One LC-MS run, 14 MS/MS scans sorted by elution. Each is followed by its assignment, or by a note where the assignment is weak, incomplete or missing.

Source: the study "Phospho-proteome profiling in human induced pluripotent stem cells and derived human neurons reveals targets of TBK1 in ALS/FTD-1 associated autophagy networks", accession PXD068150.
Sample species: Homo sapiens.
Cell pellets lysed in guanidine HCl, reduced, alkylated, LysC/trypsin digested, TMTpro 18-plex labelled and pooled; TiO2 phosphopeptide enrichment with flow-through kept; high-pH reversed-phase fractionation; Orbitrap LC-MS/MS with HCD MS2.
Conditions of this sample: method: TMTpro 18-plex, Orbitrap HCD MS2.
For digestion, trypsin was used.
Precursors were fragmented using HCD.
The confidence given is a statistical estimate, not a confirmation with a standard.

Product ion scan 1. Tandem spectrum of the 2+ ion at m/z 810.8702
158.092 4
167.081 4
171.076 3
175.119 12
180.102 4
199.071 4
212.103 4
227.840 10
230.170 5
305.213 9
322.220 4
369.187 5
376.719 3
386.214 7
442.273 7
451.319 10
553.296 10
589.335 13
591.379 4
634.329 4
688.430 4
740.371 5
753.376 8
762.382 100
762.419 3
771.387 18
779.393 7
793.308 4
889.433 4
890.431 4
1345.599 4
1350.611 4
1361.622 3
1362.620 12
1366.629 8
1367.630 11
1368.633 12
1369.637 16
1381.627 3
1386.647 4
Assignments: {"158.092": "y1-NH3", "175.119": "y1", "305.213": "tag ion", "369.187": "y3-NH3", "386.214": "y3", "634.329": "y5", "889.433": "b6-H3PO4", "890.431": "b6-H3PO4+i"}
Candidate sequences:
1. [TMTpro]-SGNNET[Phospho]FTPNR, 40%
2. [TMTpro]-S[Phospho]GNNETFTPNR, 35%
Same sequence; the site is what is uncertain.
Neutral mass: 1619.726 Da

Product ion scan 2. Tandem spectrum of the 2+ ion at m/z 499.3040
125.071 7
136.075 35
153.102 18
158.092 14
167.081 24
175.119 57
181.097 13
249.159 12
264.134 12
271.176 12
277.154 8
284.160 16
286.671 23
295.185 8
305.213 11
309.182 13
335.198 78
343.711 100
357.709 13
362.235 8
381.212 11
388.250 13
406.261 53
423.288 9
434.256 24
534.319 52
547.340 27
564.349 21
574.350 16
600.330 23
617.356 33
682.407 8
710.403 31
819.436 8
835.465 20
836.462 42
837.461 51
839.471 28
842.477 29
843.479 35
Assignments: {"158.092": "y1-NH3", "175.119": "y1", "271.176": "y2-NH3", "682.407": "a6", "710.403": "b6"}
Candidate sequences:
1. [Acetyl]-AGRRLNLR, 60%
Neutral mass: 996.593 Da

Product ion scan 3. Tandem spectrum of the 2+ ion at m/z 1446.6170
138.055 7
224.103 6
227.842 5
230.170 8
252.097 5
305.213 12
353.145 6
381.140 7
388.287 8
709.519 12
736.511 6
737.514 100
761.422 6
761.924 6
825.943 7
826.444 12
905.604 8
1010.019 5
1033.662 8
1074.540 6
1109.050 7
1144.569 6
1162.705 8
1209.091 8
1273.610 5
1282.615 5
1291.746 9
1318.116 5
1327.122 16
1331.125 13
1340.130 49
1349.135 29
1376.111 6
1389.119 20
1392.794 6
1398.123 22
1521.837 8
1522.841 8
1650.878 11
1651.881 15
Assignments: {"305.213": "tag ion", "709.519": "a1", "737.514": "b1", "825.943": "b9^2", "826.444": "b9^2+i", "905.604": "b3", "1033.662": "b4", "1162.705": "b5", "1291.746": "b6", "1392.794": "b7", "1521.837": "b8", "1522.841": "b8+i", "1650.878": "b9", "1651.881": "b9+i"}
Candidate sequences:
1. [TMTpro]-K[TMTpro]PAQEETEETS[Phospho]SQES[Phospho]AEED, 25%
2. [TMTpro]-K[TMTpro]PAQEETEETSS[Phospho]QES[Phospho]AEED, 25%
3. [TMTpro]-K[TMTpro]PAQEETEET[Phospho]SSQES[Phospho]AEED, 15%
4. [TMTpro]-K[TMTpro]PAQEETEETS[Phospho]S[Phospho]QESAEED, 15%
Same sequence; the site is what is uncertain.
Neutral mass: 2891.219 Da

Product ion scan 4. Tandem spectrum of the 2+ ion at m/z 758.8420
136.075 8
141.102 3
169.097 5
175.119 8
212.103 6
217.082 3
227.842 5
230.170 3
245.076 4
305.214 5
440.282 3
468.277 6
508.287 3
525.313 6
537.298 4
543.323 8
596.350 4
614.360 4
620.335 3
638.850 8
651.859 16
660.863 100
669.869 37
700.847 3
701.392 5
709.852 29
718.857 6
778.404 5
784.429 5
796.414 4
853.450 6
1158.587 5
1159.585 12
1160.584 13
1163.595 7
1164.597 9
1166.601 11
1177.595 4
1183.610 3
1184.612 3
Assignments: {"136.075": "immonium Y", "175.119": "y1", "305.214": "tag ion", "440.282": "a1", "468.277": "b1", "525.313": "y5-H2O", "537.298": "b2-H3PO4", "543.323": "y5", "596.350": "y6-H2O", "614.360": "y6", "701.392": "y7", "709.852": "precursor-H3PO4^2", "784.429": "y8-H3PO4"}
Candidate sequences:
1. [TMTpro]-YS[Phospho]T[Phospho]SAPAISR, 80%
2. [TMTpro]-YS[Phospho]TSAPAIS[Phospho]R, 10%
3. [TMTpro]-YS[Phospho]TS[Phospho]APAISR, 5%
Same sequence; the site is what is uncertain.
Source protein: Claudin-6 (CLDN6, P56747) | Taxon: Homo sapiens | Neutral mass: 1515.669 Da

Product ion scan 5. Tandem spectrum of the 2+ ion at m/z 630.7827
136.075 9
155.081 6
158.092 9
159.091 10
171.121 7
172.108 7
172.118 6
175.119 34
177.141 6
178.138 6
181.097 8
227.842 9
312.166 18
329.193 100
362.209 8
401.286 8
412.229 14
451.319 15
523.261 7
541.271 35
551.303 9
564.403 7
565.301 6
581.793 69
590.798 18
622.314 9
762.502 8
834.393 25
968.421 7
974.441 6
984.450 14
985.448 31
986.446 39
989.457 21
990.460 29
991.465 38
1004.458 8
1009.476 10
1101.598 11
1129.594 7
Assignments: nothing assigned
Candidate sequences: none found
Neutral mass: 1259.551 Da

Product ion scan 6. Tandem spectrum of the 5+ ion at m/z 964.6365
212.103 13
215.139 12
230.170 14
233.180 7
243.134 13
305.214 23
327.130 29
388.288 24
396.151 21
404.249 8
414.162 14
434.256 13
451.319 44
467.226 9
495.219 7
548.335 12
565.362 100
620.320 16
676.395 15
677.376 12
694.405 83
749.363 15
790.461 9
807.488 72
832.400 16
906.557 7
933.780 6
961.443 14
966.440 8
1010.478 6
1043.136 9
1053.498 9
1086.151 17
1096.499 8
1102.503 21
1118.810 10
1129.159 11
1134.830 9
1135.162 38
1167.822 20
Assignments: {"212.103": "int. PN", "215.139": "int. LE-CO", "243.134": "int. LE", "305.214": "tag ion", "327.130": "int. PND", "404.249": "y4^2", "434.256": "b1", "451.319": "y1", "548.335": "y2-NH3", "565.362": "y2", "620.320": "b3", "676.395": "y3-H2O", "677.376": "y3-NH3", "694.405": "y3", "749.363": "b4", "790.461": "y4-NH3", "807.488": "y4", "832.400": "b5-H2O", "906.557": "y5", "961.443": "b6-H2O"}
Candidate sequences:
1. [TMTpro]-EGEETEGS[Phospho]EEDDK[TMTpro]ENDK[TMTpro]TEEM[Oxidation]PNDS[Phospho]VLENK[TMTpro], 25%
2. [TMTpro]-EGEET[Phospho]EGSEEDDK[TMTpro]ENDK[TMTpro]TEEM[Oxidation]PNDS[Phospho]VLENK[TMTpro], 20%
3. [TMTpro]-EGEET[Phospho]EGS[Phospho]EEDDK[TMTpro]ENDK[TMTpro]TEEM[Oxidation]PNDSVLENK[TMTpro], 20%
4. [TMTpro]-EGEETEGS[Phospho]EEDDK[TMTpro]ENDK[TMTpro]T[Phospho]EEM[Oxidation]PNDSVLENK[TMTpro], 10%
Same sequence; the site is what is uncertain.
Neutral mass: 4818.146 Da

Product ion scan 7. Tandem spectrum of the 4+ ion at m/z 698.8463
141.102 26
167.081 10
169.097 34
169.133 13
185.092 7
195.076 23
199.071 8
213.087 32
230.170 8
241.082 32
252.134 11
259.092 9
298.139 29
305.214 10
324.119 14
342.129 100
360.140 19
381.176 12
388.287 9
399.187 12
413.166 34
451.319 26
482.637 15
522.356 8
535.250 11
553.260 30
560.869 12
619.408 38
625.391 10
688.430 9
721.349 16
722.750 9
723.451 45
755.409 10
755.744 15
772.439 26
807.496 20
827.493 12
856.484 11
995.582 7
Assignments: {"141.102": "int. AP-CO", "169.097": "int. AP", "241.082": "b2-H2O", "259.092": "b2", "298.139": "int. PAE", "305.214": "tag ion", "342.129": "b3-H2O", "360.140": "b3", "399.187": "int. ETAP", "413.166": "b4-H2O", "451.319": "y1", "522.356": "y2", "560.869": "y5-H3PO4^2", "619.408": "y3", "625.391": "y6-H3PO4^2", "688.430": "y4-H3PO4", "723.451": "y8-H3PO4^2", "772.439": "y8^2", "807.496": "y10-H3PO4^2", "856.484": "y10^2"}
Candidate sequences:
1. [Acetyl]-SETAPAETAT[Phospho]PAPVEK[TMTpro]S[Phospho]PAK[TMTpro], 80%
2. [Acetyl]-SETAPAET[Phospho]ATPAPVEK[TMTpro]S[Phospho]PAK[TMTpro], 15%
Same sequence; the site is what is uncertain.
Source protein: Histone H1.5 (H1-5, P16401) | Taxon: Homo sapiens | Neutral mass: 2791.356 Da

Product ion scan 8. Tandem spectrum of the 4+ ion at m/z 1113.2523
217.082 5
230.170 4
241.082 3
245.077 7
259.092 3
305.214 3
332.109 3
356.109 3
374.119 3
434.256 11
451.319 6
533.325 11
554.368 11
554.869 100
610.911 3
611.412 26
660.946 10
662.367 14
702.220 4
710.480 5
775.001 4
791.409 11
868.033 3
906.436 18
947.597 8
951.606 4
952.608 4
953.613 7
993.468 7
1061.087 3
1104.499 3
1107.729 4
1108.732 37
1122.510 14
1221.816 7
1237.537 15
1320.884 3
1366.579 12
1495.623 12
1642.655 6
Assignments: {"217.082": "int. SE", "241.082": "int. EE-H2O", "245.077": "int. ED", "259.092": "int. EE", "305.214": "tag ion", "332.109": "int. EDS", "356.109": "int. EED-H2O", "374.119": "int. EED", "434.256": "b1", "451.319": "y1", "533.325": "b2", "554.869": "y4^2", "611.412": "y5^2", "660.946": "y6^2", "662.367": "b3", "710.480": "y7^2", "775.001": "y8^2", "791.409": "b4", "868.033": "y10^2", "906.436": "b5", "993.468": "b6", "1061.087": "y14-H3PO4^2", "1104.499": "b7-H2O", "1108.732": "y4", "1122.510": "b7", "1221.816": "y5", "1237.537": "b8", "1320.884": "y6", "1366.579": "b9", "1495.623": "b10", "1642.655": "b11"}
Candidate sequences:
1. [TMTpro]-EVEEDSEDEEM[Oxidation]SEDEEDDS[Phospho]SGEEVVIPQK[TMTpro]K[TMTpro], 45%
2. [TMTpro]-EVEEDSEDEEM[Oxidation]SEDEEDDSS[Phospho]GEEVVIPQK[TMTpro]K[TMTpro], 45%
3. [TMTpro]-EVEEDSEDEEM[Oxidation]S[Phospho]EDEEDDSSGEEVVIPQK[TMTpro]K[TMTpro], 5%
Same sequence; the site is what is uncertain.
Source protein: Nucleolin (NCL, P19338) | Taxon: Homo sapiens | Neutral mass: 4448.980 Da

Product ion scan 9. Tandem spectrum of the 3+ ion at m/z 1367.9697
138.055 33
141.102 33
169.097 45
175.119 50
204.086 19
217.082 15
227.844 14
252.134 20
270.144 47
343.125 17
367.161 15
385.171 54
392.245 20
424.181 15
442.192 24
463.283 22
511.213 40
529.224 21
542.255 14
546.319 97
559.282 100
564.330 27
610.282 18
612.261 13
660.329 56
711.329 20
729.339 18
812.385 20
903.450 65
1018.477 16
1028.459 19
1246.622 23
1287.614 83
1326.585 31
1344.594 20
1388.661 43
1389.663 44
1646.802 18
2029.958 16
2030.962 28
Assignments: {"141.102": "int. PA-CO", "169.097": "int. PA", "175.119": "y1", "217.082": "int. TD", "252.134": "int. PAT-H2O", "270.144": "int. PAT", "385.171": "int. PATD", "392.245": "b1", "442.192": "int. PATDG", "463.283": "b2", "529.224": "int. PATDGS", "542.255": "y5-NH3", "546.319": "b3-H3PO4", "559.282": "y5", "660.329": "y6", "812.385": "b5", "903.450": "y9", "1018.477": "y10", "1028.459": "b7", "1246.622": "b11-H3PO4", "1287.614": "y13", "1326.585": "b11-H2O", "1344.594": "b11", "1388.661": "y14", "1389.663": "y14+i", "2029.958": "y21", "2030.962": "y21+i"}
Candidate sequences:
1. [TMTpro]-SAT[Phospho]PATDGSATPATDGSVTPATDGSITPATDGSVTPATDR, 85%
2. [TMTpro]-SATPAT[Phospho]DGSATPATDGSVTPATDGSITPATDGSVTPATDR, 5%
Same sequence; the site is what is uncertain.
Calculated monoisotopic mass: 4100.8872 Da | Intensity explained: 79% | Source protein: CaM kinase-like vesicle-associated protein (CAMKV, Q8NCB2) | Taxon: Homo sapiens | Neutral mass: 4100.887 Da

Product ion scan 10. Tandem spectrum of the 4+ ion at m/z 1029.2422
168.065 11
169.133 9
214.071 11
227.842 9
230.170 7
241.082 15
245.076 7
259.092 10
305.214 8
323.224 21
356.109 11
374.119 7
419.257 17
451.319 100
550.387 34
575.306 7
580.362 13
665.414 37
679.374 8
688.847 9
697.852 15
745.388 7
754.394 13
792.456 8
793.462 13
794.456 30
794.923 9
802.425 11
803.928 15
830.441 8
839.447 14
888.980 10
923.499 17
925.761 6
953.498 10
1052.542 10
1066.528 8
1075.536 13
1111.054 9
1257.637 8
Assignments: {"305.214": "tag ion", "451.319": "y1", "575.306": "y9^2", "802.425": "b5-H3PO4", "953.498": "y7", "1052.542": "y8"}
Candidate sequences:
1. [TMTpro]-VEEAS[Phospho]PPAVQQPTDPAS[Phospho]PTVATTPEPVGSDAGDK[TMTpro], 30%
2. [TMTpro]-VEEAS[Phospho]PPAVQQPTDPASPTVATT[Phospho]PEPVGSDAGDK[TMTpro], 15%
Same sequence; the site is what is uncertain.
Neutral mass: 4112.940 Da

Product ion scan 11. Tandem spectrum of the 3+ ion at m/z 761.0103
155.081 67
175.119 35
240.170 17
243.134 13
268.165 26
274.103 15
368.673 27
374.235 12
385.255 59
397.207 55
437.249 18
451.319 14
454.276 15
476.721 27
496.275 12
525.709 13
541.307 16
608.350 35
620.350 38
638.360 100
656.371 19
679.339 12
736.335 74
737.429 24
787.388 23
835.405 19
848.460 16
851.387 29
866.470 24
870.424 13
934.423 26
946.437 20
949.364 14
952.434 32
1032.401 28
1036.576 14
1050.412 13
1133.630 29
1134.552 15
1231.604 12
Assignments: {"155.081": "int. PG", "175.119": "y1", "243.134": "int. LE", "268.165": "int. PGL", "274.103": "int. TGD", "368.673": "y6^2", "385.255": "y3", "397.207": "int. PGLE", "454.276": "y4-H3PO4", "496.275": "int. PGLEV", "541.307": "y5-H3PO4", "638.360": "y6-H3PO4", "679.339": "b4-H3PO4", "736.335": "y6", "737.429": "y7-H3PO4", "835.405": "y7", "851.387": "b6-H3PO4", "866.470": "y8-H3PO4", "946.437": "y8-H2O", "949.364": "b6", "952.434": "b7-H3PO4", "1032.401": "b7-H2O", "1036.576": "y10-H3PO4", "1050.412": "b7", "1133.630": "y11-H3PO4", "1134.552": "y10", "1231.604": "y11"}
Candidate sequences:
1. [TMTpro]-S[Phospho]M[Oxidation]GTGDTPGLEVPSS[Phospho]PLR, 90%
2. [TMTpro]-SM[Oxidation]GT[Phospho]GDTPGLEVPSS[Phospho]PLR, 10%
Same sequence; the site is what is uncertain.
Calculated monoisotopic mass: 2280.0071 Da | Intensity explained: 75% | Source protein: Zinc finger C3HC-type protein 1 (ZC3HC1, Q86WB0) | Taxon: Homo sapiens | Neutral mass: 2280.009 Da

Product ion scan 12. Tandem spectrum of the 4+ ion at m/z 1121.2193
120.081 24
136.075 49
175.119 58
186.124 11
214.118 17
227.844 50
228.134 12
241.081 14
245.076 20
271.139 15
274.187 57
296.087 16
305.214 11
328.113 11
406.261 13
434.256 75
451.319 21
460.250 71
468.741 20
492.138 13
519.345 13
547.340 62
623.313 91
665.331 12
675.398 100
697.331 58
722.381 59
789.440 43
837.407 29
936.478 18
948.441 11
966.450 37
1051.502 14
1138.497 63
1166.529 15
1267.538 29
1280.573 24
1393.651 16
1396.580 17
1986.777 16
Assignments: {"120.081": "immonium F", "136.075": "immonium Y", "175.119": "y1", "186.124": "int. VN-CO", "214.118": "int. VN", "228.134": "int. NI", "245.076": "int. DE", "271.139": "int. GVN", "274.187": "y2", "305.214": "tag ion", "406.261": "a1", "434.256": "b1", "460.250": "y4", "492.138": "int. NM[Oxidation]DD", "519.345": "a2", "547.340": "b2", "623.313": "y5", "675.398": "b3", "722.381": "y6", "789.440": "b4", "837.407": "y7", "936.478": "b5", "948.441": "y8-H2O", "966.450": "y8", "1051.502": "b6", "1138.497": "y10", "1166.529": "b7", "1267.538": "y11", "1280.573": "b8", "1393.651": "b9", "1396.580": "y12"}
Candidate sequences:
1. [TMTpro]-EIQNM[Oxidation]DDNIDETYGVNVQFES[Phospho]DEEEGDEDVYGEVR, 55%
2. [TMTpro]-EIQNM[Oxidation]DDNIDET[Phospho]YGVNVQFESDEEEGDEDVYGEVR, 40%
Same sequence; the site is what is uncertain.
Source protein: U5 small nuclear ribonucleoprotein 200 kDa helicase (SNRNP200, O75643) | Taxon: Homo sapiens | Neutral mass: 4480.848 Da

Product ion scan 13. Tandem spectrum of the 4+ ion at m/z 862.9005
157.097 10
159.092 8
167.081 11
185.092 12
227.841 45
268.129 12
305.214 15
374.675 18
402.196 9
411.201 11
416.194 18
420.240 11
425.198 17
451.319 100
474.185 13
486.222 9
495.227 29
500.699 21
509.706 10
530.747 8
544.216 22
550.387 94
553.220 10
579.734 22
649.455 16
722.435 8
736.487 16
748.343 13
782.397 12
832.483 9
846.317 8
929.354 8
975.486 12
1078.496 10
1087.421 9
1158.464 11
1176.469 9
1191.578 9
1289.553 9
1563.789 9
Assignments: {"157.097": "int. PS-CO", "167.081": "int. PS-H2O", "185.092": "int. PS", "305.214": "tag ion", "420.240": "b1", "451.319": "y1", "550.387": "y2", "649.455": "y3", "736.487": "y4", "748.343": "b5-H3PO4", "846.317": "b5", "929.354": "b6-H2O", "1078.496": "b9-H3PO4", "1087.421": "b8-H2O", "1158.464": "b9-H2O", "1176.469": "b9", "1191.578": "b10-H3PO4", "1289.553": "b10"}
Candidate sequences:
1. [TMTpro]-DS[Phospho]GSDTASAIIPSTT[Phospho]PSVDSDDESVVK[TMTpro], 20%
2. [TMTpro]-DSGS[Phospho]DTASAIIPSTT[Phospho]PSVDSDDESVVK[TMTpro], 15%
3. [TMTpro]-DS[Phospho]GSDTASAIIPS[Phospho]TTPSVDSDDESVVK[TMTpro], 10%
4. [TMTpro]-DS[Phospho]GSDTASAIIPSTTPS[Phospho]VDSDDESVVK[TMTpro], 10%
Same sequence; the site is what is uncertain.
Neutral mass: 3447.573 Da

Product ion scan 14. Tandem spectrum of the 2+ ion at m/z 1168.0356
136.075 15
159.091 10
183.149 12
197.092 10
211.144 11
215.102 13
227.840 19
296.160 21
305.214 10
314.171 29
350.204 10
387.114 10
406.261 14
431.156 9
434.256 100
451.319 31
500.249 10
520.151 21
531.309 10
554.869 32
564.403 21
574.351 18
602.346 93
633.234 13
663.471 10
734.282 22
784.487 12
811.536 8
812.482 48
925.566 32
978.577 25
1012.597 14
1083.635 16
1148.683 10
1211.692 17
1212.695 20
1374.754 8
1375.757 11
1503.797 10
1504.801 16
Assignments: {"136.075": "immonium Y", "183.149": "int. PL-CO", "211.144": "int. PL", "305.214": "tag ion", "406.261": "a1", "434.256": "b1", "520.151": "y5-H3PO4", "531.309": "b2", "574.351": "a3", "602.346": "b3", "633.234": "y6-H3PO4", "734.282": "y7-H3PO4", "784.487": "a5", "812.482": "b5", "925.566": "b6", "1012.597": "b7", "1083.635": "b8", "1211.692": "b9", "1212.695": "b9+i", "1374.754": "b10", "1375.757": "b10+i", "1503.797": "b11", "1504.801": "b11+i"}
Candidate sequences:
1. [TMTpro]-EPAPLLSAQYETLS[Phospho]DSDD, 65%
2. [TMTpro]-EPAPLLSAQYETLSDS[Phospho]DD, 30%
Same sequence; the site is what is uncertain.
Source protein: Nuclear receptor corepressor 1 (NCOR1, O75376) | Taxon: Homo sapiens | Neutral mass: 2334.057 Da